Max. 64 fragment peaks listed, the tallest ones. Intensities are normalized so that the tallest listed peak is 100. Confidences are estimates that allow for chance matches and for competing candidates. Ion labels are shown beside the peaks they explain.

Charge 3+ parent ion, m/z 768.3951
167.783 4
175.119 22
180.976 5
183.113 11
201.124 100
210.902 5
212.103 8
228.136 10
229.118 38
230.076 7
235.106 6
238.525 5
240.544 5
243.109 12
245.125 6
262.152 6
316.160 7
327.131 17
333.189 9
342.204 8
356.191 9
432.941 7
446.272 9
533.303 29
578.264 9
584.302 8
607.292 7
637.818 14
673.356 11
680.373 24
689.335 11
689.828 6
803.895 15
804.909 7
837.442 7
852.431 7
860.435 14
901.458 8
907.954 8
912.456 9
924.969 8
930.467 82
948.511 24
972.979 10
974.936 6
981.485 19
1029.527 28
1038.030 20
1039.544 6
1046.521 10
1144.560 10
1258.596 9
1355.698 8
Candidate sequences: none found

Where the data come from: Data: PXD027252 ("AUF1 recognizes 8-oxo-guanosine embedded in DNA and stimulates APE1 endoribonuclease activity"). The sample was sourced from Homo sapiens. The digest was prepared with trypsin. Instrument = Q Exactive; fragmentation = HCD.